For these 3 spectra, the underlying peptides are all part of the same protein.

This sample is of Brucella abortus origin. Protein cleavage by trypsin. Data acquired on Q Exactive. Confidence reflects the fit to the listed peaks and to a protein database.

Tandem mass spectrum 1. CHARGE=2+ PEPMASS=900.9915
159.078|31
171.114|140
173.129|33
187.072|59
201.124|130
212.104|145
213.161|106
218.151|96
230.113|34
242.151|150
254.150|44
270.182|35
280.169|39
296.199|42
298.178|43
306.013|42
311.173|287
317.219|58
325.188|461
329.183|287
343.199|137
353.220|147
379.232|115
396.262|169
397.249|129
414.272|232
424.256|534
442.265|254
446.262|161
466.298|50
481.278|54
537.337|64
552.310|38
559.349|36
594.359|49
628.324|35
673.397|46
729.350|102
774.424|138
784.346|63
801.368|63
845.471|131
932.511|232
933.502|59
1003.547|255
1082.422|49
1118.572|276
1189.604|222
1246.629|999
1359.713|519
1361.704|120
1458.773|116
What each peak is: 159.08 [int(AS)], 171.11 [b2], 187.07 [int(AD)], 201.12 [y2-17], 212.10 [int(GAT-18)], 213.16 [int(VI)], 218.15 [y2], 230.11 [int(GAT)], 242.15 [b3], 270.18 [int(VIG)], 311.17 [int(TNI-18)], 317.22 [y3], 325.19 [b4-18], 329.18 [int(TNI)], 343.20 [b4], 414.27 [a5], 424.26 [b5-18], 442.27 [b5], 446.26 [y4], 537.34 [b6-18], 559.35 [y5], 594.36 [b7-18], 673.40 [y6], 774.42 [y7], 845.47 [y8], 932.51 [y9], 1003.55 [y10], 1118.57 [y11], 1189.60 [y12], 1246.63 [y13], 1359.71 [y14], 1458.77 [y15]
Possible peptides:
1. LGATVIGADASATNIEVAK | 99%

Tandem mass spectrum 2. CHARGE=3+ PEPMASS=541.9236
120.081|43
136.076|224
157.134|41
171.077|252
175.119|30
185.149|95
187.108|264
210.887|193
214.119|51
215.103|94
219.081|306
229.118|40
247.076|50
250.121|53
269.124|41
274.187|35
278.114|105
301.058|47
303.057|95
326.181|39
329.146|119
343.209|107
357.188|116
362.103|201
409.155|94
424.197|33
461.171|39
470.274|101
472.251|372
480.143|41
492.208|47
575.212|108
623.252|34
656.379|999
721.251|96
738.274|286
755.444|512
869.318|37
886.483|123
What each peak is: 136.08 [immonium Y], 187.11 [y2], 214.12 [int(VN)], 215.10 [int(DV)], 219.08 [a2], 247.08 [b2], 250.12 [int(NY-28)], 278.11 [int(NY)], 326.18 [y3-17], 329.15 [int(DVN)], 343.21 [y3], 357.19 [int(AER)], 362.10 [b3], 409.16 [int(NYM)], 461.17 [b4], 470.27 [int(LAER)], 472.25 [y4], 492.21 [int(DVNY)], 575.21 [b5], 656.38 [y6], 721.25 [b6-17], 738.27 [b6], 755.44 [y7], 869.32 [b7], 886.48 [y8]
Possible peptides:
1. DMDVNYMVLAERPA | 99%

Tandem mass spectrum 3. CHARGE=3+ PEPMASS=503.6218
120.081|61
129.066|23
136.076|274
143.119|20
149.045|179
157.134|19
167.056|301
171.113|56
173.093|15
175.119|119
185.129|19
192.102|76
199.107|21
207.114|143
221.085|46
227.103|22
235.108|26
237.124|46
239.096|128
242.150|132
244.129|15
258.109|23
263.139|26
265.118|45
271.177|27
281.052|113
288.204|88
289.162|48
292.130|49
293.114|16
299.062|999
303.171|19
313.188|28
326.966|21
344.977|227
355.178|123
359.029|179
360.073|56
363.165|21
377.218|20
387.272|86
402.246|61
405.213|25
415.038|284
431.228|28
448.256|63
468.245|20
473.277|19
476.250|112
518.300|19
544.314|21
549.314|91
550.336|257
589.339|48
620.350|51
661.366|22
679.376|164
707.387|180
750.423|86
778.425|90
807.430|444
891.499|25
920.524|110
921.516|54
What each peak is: 136.08 [immonium Y], 175.12 [y1], 207.11 [a2], 235.11 [b2], 242.15 [int(GLA)], 258.11 [int(GAE)], 271.18 [y2-17], 288.20 [y2], 292.13 [b3], 377.22 [a4], 387.27 [y3], 405.21 [b4], 448.26 [a5], 476.25 [b5], 544.31 [y10-17^2+], 550.34 [y4], 589.34 [b6], 661.37 [y5-18], 679.38 [y5], 750.42 [y6], 807.43 [y7], 920.52 [y8]
Possible peptides:
1. AYGLAIIGAEYVLR | 99%
Probable second peptide in the scan: YTPEQIASAFLNR [z=3] - 265.12 [b2], 289.16 [y2], 402.25 [y3], 549.31 [y4], 620.35 [y5], 707.39 [y6], 778.43 [y7]

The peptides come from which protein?
Ubiquinone biosynthesis O-methyltransferase (ubiG, Q2YLN5).

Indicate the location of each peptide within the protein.
LGATVIGADASATNIEVAK (85-103), AYGLAIIGAEYVLR (173-186), DMDVNYMVLAERPA (235-248).

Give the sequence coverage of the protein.
Sequence coverage is 19% (47 of 248 residues).